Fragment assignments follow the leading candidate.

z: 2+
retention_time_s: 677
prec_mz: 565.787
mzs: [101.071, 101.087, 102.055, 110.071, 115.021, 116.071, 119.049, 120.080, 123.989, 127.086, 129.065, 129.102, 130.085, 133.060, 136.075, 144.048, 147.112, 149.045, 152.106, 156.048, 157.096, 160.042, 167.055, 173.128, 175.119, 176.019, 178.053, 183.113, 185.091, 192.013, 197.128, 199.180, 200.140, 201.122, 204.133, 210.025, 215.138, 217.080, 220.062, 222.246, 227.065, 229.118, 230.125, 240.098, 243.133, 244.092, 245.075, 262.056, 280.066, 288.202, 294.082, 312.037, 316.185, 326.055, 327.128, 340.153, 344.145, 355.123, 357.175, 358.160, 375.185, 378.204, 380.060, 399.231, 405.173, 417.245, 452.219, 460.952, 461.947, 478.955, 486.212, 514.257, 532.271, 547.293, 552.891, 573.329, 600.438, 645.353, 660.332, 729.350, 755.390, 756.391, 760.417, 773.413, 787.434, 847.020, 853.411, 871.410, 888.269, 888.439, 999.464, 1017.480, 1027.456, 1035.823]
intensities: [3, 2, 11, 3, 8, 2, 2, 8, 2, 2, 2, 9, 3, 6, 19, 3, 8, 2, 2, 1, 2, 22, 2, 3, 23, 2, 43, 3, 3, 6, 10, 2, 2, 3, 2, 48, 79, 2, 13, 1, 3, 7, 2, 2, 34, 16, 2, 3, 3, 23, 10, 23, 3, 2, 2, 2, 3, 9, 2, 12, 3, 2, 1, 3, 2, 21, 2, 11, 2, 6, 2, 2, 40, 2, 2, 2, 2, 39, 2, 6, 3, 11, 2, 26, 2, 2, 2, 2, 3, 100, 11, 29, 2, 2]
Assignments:
| m/z | ion |
|---|---|
| 101.071 | imm. Q |
| 102.055 | imm. E |
| 175.119 | y1 |
| 201.122 | internal-ID-CO |
| 215.138 | a2 |
| 217.080 | internal-ED-CO |
| 227.065 | internal-ED-H2O |
| 229.118 | internal-ID |
| 243.133 | b2 |
| 244.092 | internal-DQ |
| 245.075 | internal-ED |
| 288.202 | y2 |
| 340.153 | b3-H2O |
| 357.175 | internal-DQI |
| 358.160 | b3 |
| 378.204 | y6-H2O^2+ |
| 399.231 | y3-H2O |
| 417.245 | y3 |
| 514.257 | y4-H2O |
| 532.271 | y4 |
| 645.353 | y5 |
| 756.391 | y6-NH3 |
| 773.413 | y6 |
| 871.410 | y7-NH3 |
| 888.439 | y7 |
| 999.464 | y8-H2O |
| 1017.480 | y8 |
Top candidate: LEDQIDELR, 99%
Elemental formula: C47H79N13O19; Calculated monoisotopic mass: 1129.5615 Da; Matched intensity: 58%; Backbone bonds with an ion: 8 of 8; Species: Dictyostelium discoideum; Precursor neutral mass: 1129.559 Da; Order taken from the database: none

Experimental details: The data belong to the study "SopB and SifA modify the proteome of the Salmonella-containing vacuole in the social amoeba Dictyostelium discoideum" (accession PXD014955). Species listed for the study: Dictyostelium discoideum and Salmonella enterica subsp. enterica serovar Typhimurium str. 14028S. The digesting enzyme was trypsin. Instrument: Q Exactive, HCD.